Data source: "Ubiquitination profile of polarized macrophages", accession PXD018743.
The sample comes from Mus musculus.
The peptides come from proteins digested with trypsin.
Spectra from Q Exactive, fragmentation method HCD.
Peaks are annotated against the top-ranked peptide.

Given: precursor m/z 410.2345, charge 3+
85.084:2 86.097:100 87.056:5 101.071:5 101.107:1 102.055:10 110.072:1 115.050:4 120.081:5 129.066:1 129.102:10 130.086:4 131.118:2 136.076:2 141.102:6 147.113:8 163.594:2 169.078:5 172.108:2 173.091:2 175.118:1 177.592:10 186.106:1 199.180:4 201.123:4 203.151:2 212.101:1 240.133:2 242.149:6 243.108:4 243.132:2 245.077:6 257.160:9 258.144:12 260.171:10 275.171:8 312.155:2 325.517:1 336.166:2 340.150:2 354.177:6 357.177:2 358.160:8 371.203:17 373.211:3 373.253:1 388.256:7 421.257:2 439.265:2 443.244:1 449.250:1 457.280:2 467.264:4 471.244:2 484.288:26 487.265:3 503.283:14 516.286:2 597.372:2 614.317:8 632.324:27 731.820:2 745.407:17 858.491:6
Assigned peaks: 147.113 [y1 +K]; 275.171 [y2 +Q]; 388.256 [y3 +I]; 503.283 [y4 +D]; 632.324 [y5 +E]; 745.407 [y6 +L]; 373.211 [y6^2+]; 858.491 [y7 +L]; 371.203 [b2 +K[GG]Q]; 186.106 [b2^2+]; 484.288 [b3 +L]; 597.372 [b4 +L]; 129.102 [y1-H2O]; 130.086 [y1-NH3]; 257.160 [y2-H2O]; 258.144 [y2-NH3]; 614.317 [y5-H2O]; 354.177 [b2-NH3]; 177.592 [b2-NH3^2+]; 467.264 [b3-NH3]; 242.149 [internal QL]; 243.132 [internal LE]; 245.077 [internal ED]; 340.150 [internal LED-H2O]; 357.177 [internal DIQ]; 358.160 [internal LED]; 471.244 [internal LLED]; 86.097 [Imm-L/I]; 101.071 [Imm-Q]; 101.107 [Imm-K]; 102.055 [Imm-E]
Peptide call: K[GG]QLLEDIQK
Est. probability: 0.99
Other contenders: -
Modifications: a diglycine remnant of ubiquitin on K1
Formula: C53H93N15O18
Error: -0.5 ppm
Intensity explained: 80%
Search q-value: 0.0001
Protein: Cytohesin-4 (Cyth4, Q80YW0)
Location: 27-35
Species: Mus musculus
Residues whose order the peaks leave open: K1-Q2